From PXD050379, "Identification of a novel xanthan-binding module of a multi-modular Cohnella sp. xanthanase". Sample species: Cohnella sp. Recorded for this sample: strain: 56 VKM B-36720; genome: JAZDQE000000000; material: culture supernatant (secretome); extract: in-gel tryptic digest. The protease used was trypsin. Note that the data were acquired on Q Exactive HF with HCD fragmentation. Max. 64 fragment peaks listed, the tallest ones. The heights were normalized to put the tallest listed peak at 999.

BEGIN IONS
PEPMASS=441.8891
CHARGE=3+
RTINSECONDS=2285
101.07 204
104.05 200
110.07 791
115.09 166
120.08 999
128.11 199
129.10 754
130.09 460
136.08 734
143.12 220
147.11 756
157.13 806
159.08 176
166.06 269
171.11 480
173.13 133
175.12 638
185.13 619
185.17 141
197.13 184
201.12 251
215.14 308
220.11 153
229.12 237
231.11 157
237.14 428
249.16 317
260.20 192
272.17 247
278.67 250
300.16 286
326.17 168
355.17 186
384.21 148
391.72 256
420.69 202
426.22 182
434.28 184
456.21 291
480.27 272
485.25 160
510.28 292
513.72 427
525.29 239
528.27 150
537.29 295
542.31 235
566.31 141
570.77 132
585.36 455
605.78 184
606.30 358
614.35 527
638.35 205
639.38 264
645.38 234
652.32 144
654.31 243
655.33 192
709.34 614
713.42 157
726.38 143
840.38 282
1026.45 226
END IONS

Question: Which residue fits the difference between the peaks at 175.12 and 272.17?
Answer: gap=97.05; residue=proline (P); residue mass=97.05

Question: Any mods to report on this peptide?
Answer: The answer is no.

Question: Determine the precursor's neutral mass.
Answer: A neutral mass of 1322.645 Da follows from (m/z − 1.00728) × 3.

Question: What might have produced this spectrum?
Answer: IAIDAMGGDHAPR [0.99]

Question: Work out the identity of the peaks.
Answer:
157.13 a2
110.07 imm. H
175.12 y1
185.13 b2
709.34 y7
513.72 y10(2+)
456.21 y9(2+)
300.16 int. AID
840.38 y8
480.27 y4
272.17 y2
1026.45 y10
420.69 y8(2+)
104.05 imm. M
355.17 y7(2+)
605.78 y12(2+)
652.32 y6